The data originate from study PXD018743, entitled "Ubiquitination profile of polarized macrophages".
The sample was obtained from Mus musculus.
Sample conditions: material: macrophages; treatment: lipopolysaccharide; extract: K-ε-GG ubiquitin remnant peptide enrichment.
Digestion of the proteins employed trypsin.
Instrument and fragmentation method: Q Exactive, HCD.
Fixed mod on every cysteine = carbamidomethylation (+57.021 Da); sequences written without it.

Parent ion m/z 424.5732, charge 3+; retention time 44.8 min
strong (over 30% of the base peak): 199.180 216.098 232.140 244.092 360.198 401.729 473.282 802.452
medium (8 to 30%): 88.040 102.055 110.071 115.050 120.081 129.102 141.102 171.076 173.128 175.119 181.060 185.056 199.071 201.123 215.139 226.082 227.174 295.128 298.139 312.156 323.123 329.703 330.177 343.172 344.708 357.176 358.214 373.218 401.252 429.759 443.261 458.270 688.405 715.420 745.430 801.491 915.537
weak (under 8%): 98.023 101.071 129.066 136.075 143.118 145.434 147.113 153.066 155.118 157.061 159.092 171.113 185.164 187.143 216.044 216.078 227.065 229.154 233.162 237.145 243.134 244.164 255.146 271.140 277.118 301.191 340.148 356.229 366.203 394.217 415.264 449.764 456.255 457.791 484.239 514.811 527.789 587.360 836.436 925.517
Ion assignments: y1 +R = 175.119, y2 +G = 232.140, y3 +Q = 360.198, y4 +L = 473.282, y4++ = 237.145, y5 +K[+114.0429] = 715.420, y5++ = 358.214, y6 +S = 802.452, y6++ = 401.729, y7 +I = 915.537, y7++ = 458.270, y8++ +I = 514.811, b2 +NE = 244.092, b3 +I = 357.176, y3-NH3 = 343.172, y4-NH3 = 456.255, b2-H2O = 226.082, b2-NH3 = 227.065, b3-NH3 = 340.148, a2 = 216.098, internal IS-CO = 173.128, internal II-CO = 199.180, internal IS = 201.123, internal EI-CO = 215.139, internal II = 227.174, internal EI = 243.134, internal SK[+114.0429] = 330.177, internal K[+114.0429]L = 356.229, internal ISK[+114.0429] = 443.261, Q immonium = 101.071, E immonium = 102.055
Proposed peptide: NEIISK[+114.0429]LQGR (99%)
Mods: a diglycine remnant of ubiquitin on K6
Calculated mass: 1270.6993 Da
Precursor error: -1.2 ppm
Cleavages seen: 8 of 9
Taxon: Mus musculus
Measured neutral mass: 1270.698 Da